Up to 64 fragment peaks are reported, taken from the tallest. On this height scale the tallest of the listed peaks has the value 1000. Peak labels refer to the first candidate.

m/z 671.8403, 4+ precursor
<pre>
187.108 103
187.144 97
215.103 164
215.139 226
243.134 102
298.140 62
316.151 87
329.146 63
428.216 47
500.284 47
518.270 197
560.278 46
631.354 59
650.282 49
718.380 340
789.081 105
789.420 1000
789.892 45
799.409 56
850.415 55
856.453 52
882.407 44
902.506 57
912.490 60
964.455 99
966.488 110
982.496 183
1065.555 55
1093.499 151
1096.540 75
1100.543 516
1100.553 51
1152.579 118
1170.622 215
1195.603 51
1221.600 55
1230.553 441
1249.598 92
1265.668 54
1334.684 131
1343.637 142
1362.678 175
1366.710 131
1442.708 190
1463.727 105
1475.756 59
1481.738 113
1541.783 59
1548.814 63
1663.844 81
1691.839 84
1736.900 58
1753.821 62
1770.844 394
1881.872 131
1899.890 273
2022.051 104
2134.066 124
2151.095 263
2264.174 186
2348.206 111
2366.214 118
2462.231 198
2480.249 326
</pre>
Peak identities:
y_5: 518.270
y_6: 631.354
y_7: 718.380
y_8: 789.420
y_9: 902.506
b_2: 215.103
b_3: 316.151
y_15-H2O: 1541.783
b_3-H2O: 298.140
b_15-NH3: 1463.727
a_2: 187.108
Top hit: VDTIEERPGGAANVAM(cam)NIASLGAQSR (speculative); or VDTIEE(cam)RPGGAANVAMNIASLGAQSR (speculative); or VDTIE(cam)ERPGGAANVAMNIASLGAQSR (speculative)
The fragments leave the site open.
Observed mass: 2683.332 Da

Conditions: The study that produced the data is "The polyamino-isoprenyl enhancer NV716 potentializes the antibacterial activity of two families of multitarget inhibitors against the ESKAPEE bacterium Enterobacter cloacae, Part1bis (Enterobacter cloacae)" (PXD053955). Material from Enterobacter cloacae was analysed. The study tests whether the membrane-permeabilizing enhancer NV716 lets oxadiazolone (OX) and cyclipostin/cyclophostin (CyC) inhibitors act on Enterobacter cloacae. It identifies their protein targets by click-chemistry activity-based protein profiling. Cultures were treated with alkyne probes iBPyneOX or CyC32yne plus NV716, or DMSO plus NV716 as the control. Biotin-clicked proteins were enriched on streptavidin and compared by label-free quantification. Sample details: strain: ATCC 23355; material: cell lysate; extract: streptavidin enrichment of click-labelled proteins. The peptides come from proteins digested with trypsin. The mass spectrometer was Q Exactive Plus. The peak lists were processed by MaxQuant, which moves fragments of known charge to their 1+ m/z.